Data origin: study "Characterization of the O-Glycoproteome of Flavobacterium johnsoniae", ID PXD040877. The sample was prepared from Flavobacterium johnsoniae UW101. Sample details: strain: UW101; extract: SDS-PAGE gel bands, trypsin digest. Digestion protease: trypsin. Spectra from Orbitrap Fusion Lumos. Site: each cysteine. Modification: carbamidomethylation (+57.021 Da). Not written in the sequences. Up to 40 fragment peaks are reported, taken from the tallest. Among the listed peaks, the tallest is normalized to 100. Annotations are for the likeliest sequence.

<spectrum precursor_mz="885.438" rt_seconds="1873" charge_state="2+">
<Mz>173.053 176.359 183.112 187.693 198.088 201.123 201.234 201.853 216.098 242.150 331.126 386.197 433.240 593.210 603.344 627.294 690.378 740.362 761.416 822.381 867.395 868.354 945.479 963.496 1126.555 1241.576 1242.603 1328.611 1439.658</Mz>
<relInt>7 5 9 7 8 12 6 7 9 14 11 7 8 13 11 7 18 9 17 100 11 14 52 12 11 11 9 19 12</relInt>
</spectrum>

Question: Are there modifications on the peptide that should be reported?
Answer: Yes, list oxidation on W8.

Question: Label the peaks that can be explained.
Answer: 433.24 y4, 603.34 y6 +GL, 690.38 y7 +S, 761.42 y8 +A, 963.50 y9 +W(ox), 1126.56 y10 +Y, 1241.58 y11 +D, 1328.61 y12 +S, 201.12 b2 +VT, 945.48 y9-18, 1439.66 y13-17, 183.11 b2-18, 627.29 b6-17, 198.09 internal-QS-18, 216.10 internal-QS, 242.15 internal-IQ, 331.13 internal-QSD

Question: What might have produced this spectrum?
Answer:
#1 VTIQSDYW(ox)ASGLNTAK [90%]

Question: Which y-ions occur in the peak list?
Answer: y4, y6, y7, y8, y9, y10, y11 and y12.

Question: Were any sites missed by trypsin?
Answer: Count: 0.